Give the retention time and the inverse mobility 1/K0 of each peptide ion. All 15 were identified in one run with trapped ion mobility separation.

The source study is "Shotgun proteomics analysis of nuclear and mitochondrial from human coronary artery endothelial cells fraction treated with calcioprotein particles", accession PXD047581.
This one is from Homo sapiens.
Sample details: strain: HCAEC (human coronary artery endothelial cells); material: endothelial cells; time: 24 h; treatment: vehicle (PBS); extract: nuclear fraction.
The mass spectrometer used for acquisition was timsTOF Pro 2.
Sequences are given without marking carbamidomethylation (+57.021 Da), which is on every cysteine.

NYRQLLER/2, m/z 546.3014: 12.9 min, 1/K0 0.878
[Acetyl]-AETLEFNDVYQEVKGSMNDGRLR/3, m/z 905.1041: 45.1 min, 1/K0 1.088
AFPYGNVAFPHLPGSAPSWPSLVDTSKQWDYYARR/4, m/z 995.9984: 48.1 min, 1/K0 1.161
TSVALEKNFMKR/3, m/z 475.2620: 14.5 min, 1/K0 0.751
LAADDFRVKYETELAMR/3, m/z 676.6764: 30.9 min, 1/K0 0.914
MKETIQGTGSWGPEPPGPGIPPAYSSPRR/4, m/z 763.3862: 29.3 min, 1/K0 1.007
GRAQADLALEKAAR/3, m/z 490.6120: 10.2 min, 1/K0 0.815
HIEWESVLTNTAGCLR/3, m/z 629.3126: 39.0 min, 1/K0 0.891
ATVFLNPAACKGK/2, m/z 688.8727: 16.3 min, 1/K0 1.002
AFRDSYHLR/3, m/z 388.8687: 9.8 min, 1/K0 0.721
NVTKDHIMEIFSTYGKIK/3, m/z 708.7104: 33.5 min, 1/K0 0.961
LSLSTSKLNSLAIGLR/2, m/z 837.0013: 37.3 min, 1/K0 1.142
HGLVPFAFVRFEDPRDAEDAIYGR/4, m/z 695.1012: 44.4 min, 1/K0 0.962
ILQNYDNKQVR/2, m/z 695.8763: 9.8 min, 1/K0 1.018
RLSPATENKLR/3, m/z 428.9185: 7.9 min, 1/K0 0.800